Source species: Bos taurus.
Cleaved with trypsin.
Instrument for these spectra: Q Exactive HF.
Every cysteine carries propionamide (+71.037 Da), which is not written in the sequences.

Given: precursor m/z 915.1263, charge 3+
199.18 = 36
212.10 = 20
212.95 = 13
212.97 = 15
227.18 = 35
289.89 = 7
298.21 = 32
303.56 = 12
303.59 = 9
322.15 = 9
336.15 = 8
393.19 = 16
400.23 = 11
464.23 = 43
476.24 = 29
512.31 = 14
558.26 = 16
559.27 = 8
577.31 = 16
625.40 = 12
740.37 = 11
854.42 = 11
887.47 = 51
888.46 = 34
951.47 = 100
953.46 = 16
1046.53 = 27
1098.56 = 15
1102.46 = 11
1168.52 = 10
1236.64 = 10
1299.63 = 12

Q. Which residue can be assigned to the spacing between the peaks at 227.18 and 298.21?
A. The gap amounts to 71.03; the matching residue is alanine (A) at residue mass 71.04.

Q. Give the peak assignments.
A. 322.15 [y2] | 393.19 [y3] | 464.23 [y4] | 577.31 [y5] | 740.37 [y6] | 854.42 [y7] | 951.47 [y8] | 476.24 [y8²⁺] | 227.18 [b2] | 298.21 [b3] | 512.31 [b5] | 400.23 [y4-CH4SO] | 887.47 [y8-CH4SO] | 199.18 [a2] | 212.10 [internal-PN]

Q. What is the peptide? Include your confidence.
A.
1. LIAVDISQVETTSSSNFPNYIAAM[Oxidation]R	99%

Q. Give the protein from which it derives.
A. sn-1-specific diacylglycerol lipase ABHD11 (ABHD11, Q3SZ73), residues 149 to 173.

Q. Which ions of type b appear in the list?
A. b2, b3 and b5.